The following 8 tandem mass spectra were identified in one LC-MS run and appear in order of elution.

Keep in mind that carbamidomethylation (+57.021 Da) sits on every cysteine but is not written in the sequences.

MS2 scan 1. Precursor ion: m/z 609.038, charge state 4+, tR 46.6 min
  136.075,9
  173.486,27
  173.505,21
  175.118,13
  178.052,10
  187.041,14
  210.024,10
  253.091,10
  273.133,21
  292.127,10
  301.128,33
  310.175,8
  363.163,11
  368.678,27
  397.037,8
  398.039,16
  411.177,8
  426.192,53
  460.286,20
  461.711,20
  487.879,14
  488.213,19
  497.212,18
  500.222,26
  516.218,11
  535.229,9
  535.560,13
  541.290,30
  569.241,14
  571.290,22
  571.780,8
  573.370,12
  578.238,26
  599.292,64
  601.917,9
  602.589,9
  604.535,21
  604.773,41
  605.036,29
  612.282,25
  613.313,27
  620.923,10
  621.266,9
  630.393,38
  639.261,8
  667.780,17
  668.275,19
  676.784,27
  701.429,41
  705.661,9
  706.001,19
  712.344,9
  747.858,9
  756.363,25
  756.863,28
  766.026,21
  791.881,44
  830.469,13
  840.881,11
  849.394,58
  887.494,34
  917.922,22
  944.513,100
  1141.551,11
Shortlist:
1) HYQAVHDAGNDSGHGGEAGLALTR (99%)
Mods: none
Molecular formula: C101H153N35O36
Matched intensity: 79%
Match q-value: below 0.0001
Order taken from the database: Q3-A4, G9-D11, S12-G13, A21-T23
Explained peaks: 136.075 immonium Y, 175.118 y1, 253.091 int. HD, 273.133 a2, 292.127 int. YQ, 301.128 b2, 363.163 int. YQA, 368.678 b6^2, 411.177 b3-H2O, 426.192 b7^2, 460.286 y4, 461.711 b8^2, 497.212 b14^3, 500.222 b4, 516.218 b15^3, 535.229 b16^3, 535.560 b16^3 iso1, 541.290 y11^2, 573.370 y5, 578.238 b17^3, 599.292 b5, 601.917 b18^3, 604.535 precursor-H2O^4, 604.773 precursor-NH3^4, 612.282 y19^3, 613.313 y13^2, 620.923 b19^3, 630.393 y6, 639.261 b12-H2O^2, 667.780 b13-H2O^2, 668.275 b13-NH3^2, 676.784 b13^2, 701.429 y7, 756.363 y16^2, 756.863 y16^2 iso1, 766.026 y23^3, 791.881 y17^2, 830.469 y8, 840.881 y18-NH3^2, 849.394 y18^2, 887.494 y9, 917.922 y19^2, 944.513 y10

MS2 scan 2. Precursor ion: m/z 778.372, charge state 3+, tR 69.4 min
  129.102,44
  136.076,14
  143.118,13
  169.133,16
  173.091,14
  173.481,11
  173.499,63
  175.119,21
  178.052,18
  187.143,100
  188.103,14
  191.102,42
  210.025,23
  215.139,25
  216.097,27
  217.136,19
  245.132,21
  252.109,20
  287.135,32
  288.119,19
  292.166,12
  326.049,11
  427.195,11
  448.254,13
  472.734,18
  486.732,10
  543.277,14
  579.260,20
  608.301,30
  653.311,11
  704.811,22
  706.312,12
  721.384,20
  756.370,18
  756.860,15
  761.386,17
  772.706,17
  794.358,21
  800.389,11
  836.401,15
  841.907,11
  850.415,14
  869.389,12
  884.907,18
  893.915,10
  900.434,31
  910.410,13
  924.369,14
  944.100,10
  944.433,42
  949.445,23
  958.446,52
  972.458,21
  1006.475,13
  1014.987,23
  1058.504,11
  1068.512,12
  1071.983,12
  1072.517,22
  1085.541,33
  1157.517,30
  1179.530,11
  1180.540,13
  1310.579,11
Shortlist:
1) YKDNLNSHLPSNQSTSELNTA (90%)
Mods: none
Molecular formula: C97H153N29O38
Matched intensity: 32%
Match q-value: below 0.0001
Order taken from the database: Y1-K2, D3-H8, P10-Q13, S14-T15, T20-A21
Explained peaks: 136.076 immonium Y, 173.091 y2-H2O, 191.102 y2, 287.135 y3-H2O, 288.119 y3-NH3, 292.166 b2, 427.195 int. PSNQ, 486.732 b8^2, 543.277 b9^2, 756.370 b13^2, 772.706 precursor-NH3^3, 841.907 b15-NH3^2, 850.415 b15^2, 884.907 b16-H2O^2, 893.915 b16^2, 949.445 b17-H2O^2, 958.446 b17^2, 972.458 b8, 1006.475 b18-NH3^2, 1014.987 b18^2, 1068.512 b9-NH3, 1085.541 b9

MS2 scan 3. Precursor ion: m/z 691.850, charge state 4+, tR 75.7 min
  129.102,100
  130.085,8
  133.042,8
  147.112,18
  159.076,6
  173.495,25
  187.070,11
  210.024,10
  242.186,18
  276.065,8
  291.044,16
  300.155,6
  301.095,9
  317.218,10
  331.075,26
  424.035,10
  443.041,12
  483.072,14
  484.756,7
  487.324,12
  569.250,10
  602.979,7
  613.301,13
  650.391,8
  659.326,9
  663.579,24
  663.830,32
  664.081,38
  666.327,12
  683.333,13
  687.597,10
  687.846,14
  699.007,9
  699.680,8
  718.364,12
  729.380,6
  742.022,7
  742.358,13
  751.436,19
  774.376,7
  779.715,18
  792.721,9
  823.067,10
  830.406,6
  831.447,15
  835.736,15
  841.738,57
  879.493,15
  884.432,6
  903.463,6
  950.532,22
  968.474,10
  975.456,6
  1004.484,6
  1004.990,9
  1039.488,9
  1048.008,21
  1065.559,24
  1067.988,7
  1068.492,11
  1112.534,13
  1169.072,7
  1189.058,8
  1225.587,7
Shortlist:
1) LKGELESSDQVREHTSHLEAELEK (99%)
Mods: none
Molecular formula: C116H190N34O44
Matched intensity: 53%
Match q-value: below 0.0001
Order taken from the database: G3-E4, S8-D9, Q10-S16, E19-E21, L22-E23
Explained peaks: 129.102 y1-H2O, 130.085 y1-NH3, 147.112 y1, 242.186 b2, 300.155 int. GEL, 484.756 y8^2, 663.579 y23^4, 663.830 y23^4 iso1, 664.081 y23^4 iso2, 687.597 precursor-NH3^4, 687.846 precursor-NH3^4 iso1, 699.007 y18^3, 718.364 y6, 742.022 y19^3, 742.358 y19^3 iso1, 779.715 y20^3, 792.721 b21^3, 831.447 y7, 841.738 y22^3, 884.432 y23^3, 903.463 y15^2, 1004.484 y17^2, 1004.990 y17^2 iso1, 1039.488 y18-NH3^2, 1048.008 y18^2, 1112.534 y19^2, 1169.072 y20^2

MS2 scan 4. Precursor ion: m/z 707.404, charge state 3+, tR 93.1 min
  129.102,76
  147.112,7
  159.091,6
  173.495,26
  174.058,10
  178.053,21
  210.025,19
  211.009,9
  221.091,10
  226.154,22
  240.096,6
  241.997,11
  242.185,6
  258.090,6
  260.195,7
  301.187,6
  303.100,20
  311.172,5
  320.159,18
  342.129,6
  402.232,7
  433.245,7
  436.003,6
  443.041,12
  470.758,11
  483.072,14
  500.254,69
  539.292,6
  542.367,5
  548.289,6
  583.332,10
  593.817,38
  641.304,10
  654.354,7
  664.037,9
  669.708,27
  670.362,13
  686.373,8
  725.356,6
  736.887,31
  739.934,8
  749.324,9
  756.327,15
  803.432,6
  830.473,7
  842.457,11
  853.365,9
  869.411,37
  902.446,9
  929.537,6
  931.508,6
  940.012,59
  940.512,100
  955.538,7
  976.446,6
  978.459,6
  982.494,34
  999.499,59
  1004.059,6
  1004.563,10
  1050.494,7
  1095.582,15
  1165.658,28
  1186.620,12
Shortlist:
1) IKGDLDISIPKPEGDLKGPK (90%)
Mods: none
Molecular formula: C95H162N24O30
Matched intensity: 38%
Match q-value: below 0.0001
Order taken from the database: G3-D6, I7-S8, P10-K11, P12-D15, L16-K17, G18-P19
Explained peaks: 129.102 y1-H2O, 147.112 y1, 226.154 y2-H2O, 242.185 b2, 301.187 y3, 470.758 y9^2, 542.367 y5, 583.332 y11^2, 669.708 y19^3, 739.934 y14^2, 842.457 b8, 931.508 y18-NH3^2, 940.012 y18^2, 940.512 y9, 955.538 b9, 1004.059 y19^2, 1004.563 y19^2 iso1, 1165.658 y11

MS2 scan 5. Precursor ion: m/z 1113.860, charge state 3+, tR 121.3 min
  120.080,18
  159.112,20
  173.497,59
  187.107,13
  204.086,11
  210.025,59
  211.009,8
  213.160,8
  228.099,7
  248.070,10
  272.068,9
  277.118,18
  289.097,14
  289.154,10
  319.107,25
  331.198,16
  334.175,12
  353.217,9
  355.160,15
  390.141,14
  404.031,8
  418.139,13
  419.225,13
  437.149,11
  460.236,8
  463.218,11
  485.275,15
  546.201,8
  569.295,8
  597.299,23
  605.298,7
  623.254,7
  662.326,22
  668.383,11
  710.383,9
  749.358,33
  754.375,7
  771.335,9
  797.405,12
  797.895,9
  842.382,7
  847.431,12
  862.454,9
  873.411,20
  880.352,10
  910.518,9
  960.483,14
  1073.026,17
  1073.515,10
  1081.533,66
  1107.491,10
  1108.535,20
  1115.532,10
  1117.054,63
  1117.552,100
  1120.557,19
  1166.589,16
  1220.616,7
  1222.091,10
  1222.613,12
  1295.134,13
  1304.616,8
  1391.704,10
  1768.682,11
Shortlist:
1) SVFECQEQVAPEQTLSDATVCLHIHESPK (99%)
Mods: only the fixed ones
Molecular formula: C142H223N39O50S2
Matched intensity: 52%
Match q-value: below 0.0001
Order taken from the database: S1-V2, P11-D17, A18-V20, C21-L22, S27-K29
Explained peaks: 120.080 immonium F, 159.112 a2, 187.107 b2, 331.198 y3, 334.175 b3, 355.160 int. PEQ, 418.139 int. ECQ, 437.149 int. FEC, 460.236 y4, 463.218 b4, 546.201 int. CQEQ, 569.295 int. PEQTL, 597.299 y5, 623.254 b5, 710.383 y6, 847.431 y7, 880.352 b7, 1073.026 y19-NH3^2, 1081.533 y19^2, 1107.491 b9, 1108.535 y20-NH3^2, 1117.054 y20^2, 1117.552 y20^2 iso1, 1120.557 y9, 1166.589 y21^2, 1222.091 y22-NH3^2, 1295.134 y23^2, 1391.704 y12

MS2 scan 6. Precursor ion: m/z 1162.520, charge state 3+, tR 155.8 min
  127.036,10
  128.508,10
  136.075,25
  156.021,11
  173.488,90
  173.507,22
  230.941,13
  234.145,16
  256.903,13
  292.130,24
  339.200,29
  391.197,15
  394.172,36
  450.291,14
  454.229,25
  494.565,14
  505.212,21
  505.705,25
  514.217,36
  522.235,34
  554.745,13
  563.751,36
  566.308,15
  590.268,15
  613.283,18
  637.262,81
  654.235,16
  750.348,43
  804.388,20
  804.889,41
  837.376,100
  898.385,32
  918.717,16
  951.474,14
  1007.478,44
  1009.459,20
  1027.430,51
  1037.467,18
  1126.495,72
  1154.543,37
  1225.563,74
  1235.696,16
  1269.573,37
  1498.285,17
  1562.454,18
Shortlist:
1) HTACNSGGLEVVYQSCDPLQDFGLSIDQCSK (90%)
Mods: only the fixed ones
Molecular formula: C145H225N41O53S3
Matched intensity: 71%
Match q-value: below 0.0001
Order taken from the database: H1-L9, Y13-D17, P18-Q20, G23-L24, S30-K31
Explained peaks: 136.075 immonium Y, 234.145 y2, 292.130 int. YQ, 339.200 int. PLQ, 391.197 int. VYQ, 394.172 y3, 454.229 int. DPLQ, 505.212 y4-NH3, 505.705 b10-NH3^2, 514.217 b10^2, 522.235 y4, 554.745 b11-H2O^2, 563.751 b11^2, 613.283 b12^2, 637.262 y5, 654.235 b6-NH3, 750.348 y6, 804.388 y14^2, 837.376 y7, 898.385 b9, 1007.478 y9, 1027.430 b10, 1126.495 b11, 1154.543 y10, 1225.563 b12, 1269.573 y11

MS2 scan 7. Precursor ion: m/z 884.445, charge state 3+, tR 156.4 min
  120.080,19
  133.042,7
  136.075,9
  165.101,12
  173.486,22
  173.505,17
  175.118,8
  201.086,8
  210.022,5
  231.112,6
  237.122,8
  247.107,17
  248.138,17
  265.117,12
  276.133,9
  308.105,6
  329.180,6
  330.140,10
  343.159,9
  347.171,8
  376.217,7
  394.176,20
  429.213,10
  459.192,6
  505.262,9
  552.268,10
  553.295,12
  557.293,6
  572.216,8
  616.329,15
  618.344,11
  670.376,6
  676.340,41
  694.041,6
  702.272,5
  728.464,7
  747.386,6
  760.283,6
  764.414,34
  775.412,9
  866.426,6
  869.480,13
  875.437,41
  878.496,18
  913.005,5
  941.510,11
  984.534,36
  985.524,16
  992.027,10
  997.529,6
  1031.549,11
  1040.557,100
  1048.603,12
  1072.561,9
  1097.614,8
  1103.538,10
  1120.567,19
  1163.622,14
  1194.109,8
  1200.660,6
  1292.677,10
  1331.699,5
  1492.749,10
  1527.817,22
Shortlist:
1) YTFCPTGSPIPVMKDNDVIEVLR (99%)
Mods: only the fixed ones
Molecular formula: C118H187N29O36S2
Matched intensity: 47%
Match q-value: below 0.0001
Order taken from the database: Y1-T2, P9-I10, P11-V12, D15-D17, V18-L22
Explained peaks: 120.080 immonium F, 133.042 immonium C(cam), 136.075 immonium Y, 175.118 y1, 237.122 a2, 247.107 b2-H2O, 265.117 b2, 308.105 int. FC, 343.159 int. PTGS, 394.176 b3-H2O, 553.295 int. PTGSPI, 572.216 b4, 728.464 y6, 747.386 y20^3, 764.414 y13^2, 869.480 y15^2, 913.005 y16^2, 941.510 y17^2, 992.027 y18^2, 1031.549 y19-H2O^2, 1040.557 y19^2, 1072.561 y9, 1120.567 y20^2, 1194.109 y21^2, 1200.660 y10, 1331.699 y11, 1527.817 y13

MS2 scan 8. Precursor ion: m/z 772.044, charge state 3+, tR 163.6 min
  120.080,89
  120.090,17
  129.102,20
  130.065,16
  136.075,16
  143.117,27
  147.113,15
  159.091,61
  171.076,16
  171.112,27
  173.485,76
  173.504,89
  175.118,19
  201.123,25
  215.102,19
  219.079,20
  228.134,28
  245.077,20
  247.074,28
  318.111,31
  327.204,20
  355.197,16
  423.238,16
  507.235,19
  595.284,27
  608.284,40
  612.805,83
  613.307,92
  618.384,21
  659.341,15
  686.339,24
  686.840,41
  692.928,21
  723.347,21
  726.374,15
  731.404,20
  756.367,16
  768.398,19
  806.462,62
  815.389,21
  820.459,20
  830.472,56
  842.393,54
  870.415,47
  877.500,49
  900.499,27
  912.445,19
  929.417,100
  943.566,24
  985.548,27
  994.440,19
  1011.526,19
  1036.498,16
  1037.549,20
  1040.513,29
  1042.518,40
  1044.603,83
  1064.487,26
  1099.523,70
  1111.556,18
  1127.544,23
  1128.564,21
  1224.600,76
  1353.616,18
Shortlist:
1) VQDSGAVSALTWGLSAYTCATR (90%)
Mods: only the fixed ones
Molecular formula: C99H156N28O34S
Matched intensity: 25%
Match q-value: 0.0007
Order taken from the database: V1-Q2, D3-A9, L10-W12, A16-Y17, C19-T21
Explained peaks: 136.075 immonium Y, 159.091 immonium W, 175.118 y1, 228.134 b2, 507.235 y4, 608.284 y5, 815.389 b9, 842.393 y7, 870.415 y16-NH3^2, 929.417 y8, 1011.526 b11-H2O, 1042.518 y9, 1099.523 y10
Likely also present: GIFPSGLFQGDTFR (2+), giving 171.112 b2, 423.238 y3, 595.284 y5, 723.347 y6, 1040.513 y9, 1127.544 y10, 1224.600 y11

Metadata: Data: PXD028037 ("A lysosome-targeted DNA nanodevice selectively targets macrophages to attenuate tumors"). Sample origin: Mus musculus. Digested with trypsin. Mass spectrometer: Orbitrap Fusion Lumos. Fragmentation method: HCD.